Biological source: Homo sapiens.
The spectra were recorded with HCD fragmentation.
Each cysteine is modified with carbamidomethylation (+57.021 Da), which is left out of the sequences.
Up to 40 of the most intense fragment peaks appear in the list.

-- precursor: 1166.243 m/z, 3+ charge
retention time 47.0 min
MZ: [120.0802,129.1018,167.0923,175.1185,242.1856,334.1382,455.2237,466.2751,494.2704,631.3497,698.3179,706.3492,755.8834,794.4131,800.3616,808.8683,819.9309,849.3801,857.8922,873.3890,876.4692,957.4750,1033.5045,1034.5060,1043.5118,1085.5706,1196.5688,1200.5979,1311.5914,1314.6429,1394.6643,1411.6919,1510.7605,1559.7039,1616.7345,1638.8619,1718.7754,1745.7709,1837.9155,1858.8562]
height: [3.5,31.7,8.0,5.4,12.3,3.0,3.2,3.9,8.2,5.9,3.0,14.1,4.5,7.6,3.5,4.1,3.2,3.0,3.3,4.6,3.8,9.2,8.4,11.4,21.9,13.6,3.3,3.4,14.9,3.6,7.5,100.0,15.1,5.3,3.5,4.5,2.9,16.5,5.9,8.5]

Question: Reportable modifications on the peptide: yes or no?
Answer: No, none to report.

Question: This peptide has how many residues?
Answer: Number of residues: 30.

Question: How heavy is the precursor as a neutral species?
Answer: 3495.707 Da, i.e. (m/z − 1.00728) × 3.

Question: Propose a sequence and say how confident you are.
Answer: {"ASQNSFRIEYDTFGELKVPNDKYYGAQTVR": "very high, 99%"}

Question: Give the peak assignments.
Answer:
ion	m/z
y1	175.12
y6	631.35
y7	794.41
y8	957.48
y9	1085.57
y10	1200.60
y11	1314.64
y12	1411.69
y12 2+	706.35
y13	1510.76
y13 2+	755.88
y14	1638.86
y14 2+	819.93
y15 2+	876.47
b9	1033.50
b10	1196.57
b11	1311.59
b13	1559.70
b14	1616.73
b14 2+	808.87
b15	1745.77
b15 2+	873.39
b16	1858.86
b18 2+	1043.51
y12-NH3	1394.66
b14-NH3 2+	800.36
b18-H2O 2+	1034.51
int(LK)	242.19
int(FGE)	334.14
int(PNDK)	455.22
imm F	120.08

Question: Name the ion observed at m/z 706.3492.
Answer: m/z 706.3492 is labelled y12 2+, which refers to the last 12 residues (PNDKYYGAQTVR), charge 2+.

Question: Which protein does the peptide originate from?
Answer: Fumarate hydratase, mitochondrial (FH, P07954), residues 45 to 74.

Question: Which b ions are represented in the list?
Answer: b9, b10, b11, b13, b14, b15, b16 and b18.